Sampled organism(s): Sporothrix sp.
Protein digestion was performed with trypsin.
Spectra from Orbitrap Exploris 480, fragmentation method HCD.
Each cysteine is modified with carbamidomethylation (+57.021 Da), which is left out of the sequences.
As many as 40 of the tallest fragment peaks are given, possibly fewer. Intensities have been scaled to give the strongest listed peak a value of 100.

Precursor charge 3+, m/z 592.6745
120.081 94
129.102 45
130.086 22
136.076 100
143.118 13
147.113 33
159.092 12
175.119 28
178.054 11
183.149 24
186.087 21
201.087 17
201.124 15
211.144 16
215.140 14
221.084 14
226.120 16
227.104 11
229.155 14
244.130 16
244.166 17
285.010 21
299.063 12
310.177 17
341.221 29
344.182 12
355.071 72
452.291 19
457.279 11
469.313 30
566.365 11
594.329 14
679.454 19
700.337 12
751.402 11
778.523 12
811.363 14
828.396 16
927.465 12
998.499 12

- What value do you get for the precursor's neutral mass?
  1775.002 Da, where the mass equals 3 times (m/z − 1.00728).

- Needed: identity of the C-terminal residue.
  Lysine, i.e. K.

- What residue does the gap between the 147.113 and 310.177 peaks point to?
  Observed 163.064, residue mass 163.063, matched to tyrosine (Y).

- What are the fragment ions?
  147.113: y1 +K; 310.177: y2 +Y; 700.337: y5 +NFE; 828.396: y6 +Q; 927.465: y7 +V; 998.499: y8 +A; 469.313: b4; 566.365: b5 +P; 679.454: b6 +L; 778.523: b7 +V; 129.102: y1-H2O; 130.086: y1-NH3; 811.363: y6-NH3; 452.291: b4-NH3; 183.149: int. PL-CO; 211.144: int. PL; 341.221: int. LLN; 120.081: imm F; 136.076: imm Y

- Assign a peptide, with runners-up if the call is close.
  * KLLNPLVAVQNFEYK - 99%

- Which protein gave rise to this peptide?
  Chitin synthase (CHS3_3, A0ABP0B8C0, Sporothrix eucalyptigena), residues 423 to 437; number of other genes with the same peptide: 1.

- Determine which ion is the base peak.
  Ion imm Y is the peak at m/z 136.076: the immonium ion of tyrosine.

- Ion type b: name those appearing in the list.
  b4, b5, b6 and b7.

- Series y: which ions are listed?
  y1, y2, y5, y6, y7 and y8.